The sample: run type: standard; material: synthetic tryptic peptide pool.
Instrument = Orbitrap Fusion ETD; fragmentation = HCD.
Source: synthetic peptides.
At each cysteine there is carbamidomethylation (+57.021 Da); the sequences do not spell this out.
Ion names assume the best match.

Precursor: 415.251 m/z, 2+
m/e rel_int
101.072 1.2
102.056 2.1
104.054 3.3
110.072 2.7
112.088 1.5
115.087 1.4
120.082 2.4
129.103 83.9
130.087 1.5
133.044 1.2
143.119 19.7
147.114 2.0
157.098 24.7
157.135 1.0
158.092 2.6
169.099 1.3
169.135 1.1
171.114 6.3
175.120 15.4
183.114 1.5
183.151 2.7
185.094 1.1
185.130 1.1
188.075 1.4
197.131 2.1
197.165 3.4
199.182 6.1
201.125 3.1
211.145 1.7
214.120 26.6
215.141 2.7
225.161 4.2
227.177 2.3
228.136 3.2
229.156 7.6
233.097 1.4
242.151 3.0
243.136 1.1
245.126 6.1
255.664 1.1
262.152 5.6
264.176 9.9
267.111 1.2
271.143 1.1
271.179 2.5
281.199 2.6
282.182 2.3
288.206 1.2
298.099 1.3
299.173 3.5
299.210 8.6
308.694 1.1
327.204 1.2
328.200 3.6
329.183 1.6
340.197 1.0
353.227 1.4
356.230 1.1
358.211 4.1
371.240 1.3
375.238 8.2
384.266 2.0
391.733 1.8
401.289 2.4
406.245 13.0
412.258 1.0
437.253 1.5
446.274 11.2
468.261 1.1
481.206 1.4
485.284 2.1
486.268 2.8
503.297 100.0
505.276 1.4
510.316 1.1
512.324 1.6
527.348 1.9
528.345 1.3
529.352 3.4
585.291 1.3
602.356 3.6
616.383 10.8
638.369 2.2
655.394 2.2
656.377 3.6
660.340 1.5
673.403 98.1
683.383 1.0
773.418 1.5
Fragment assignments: y1 = 175.120, y2 = 262.152, y3 = 375.238, y4 = 446.274, y5 = 503.297, y6 = 616.383, y6²⁺ = 308.694, y7 = 673.403, b2 = 157.098, b3 = 214.120, b4 = 327.204, y1-NH3 = 158.092, y2-NH3 = 245.126, y3-NH3 = 358.211, y5-H2O = 485.284, y5-NH3 = 486.268, y7-NH3 = 656.377, y7-H2O²⁺ = 328.200, b6-H2O = 437.253, a2 = 129.103, a4 = 299.210, precursor-H2O²⁺ = 406.245, internal-GL-CO = 143.119, internal-AL-CO = 157.135, internal-GL = 171.114, internal-LS-H2O = 183.114, internal-AL = 185.130, internal-LS = 201.125, internal-GLG = 228.136, internal-LGA = 242.151, internal-GLGA = 299.173, internal-GALS = 329.183, imm(R-NH3) = 112.088
Possible peptides:
* GVGLGALSR, probability 0.99
Mods: none
Bond coverage: 7 of 8
Observed mass: 828.487 Da
Cleavage: one end was not made by the enzyme
Order taken from the database: G1-V2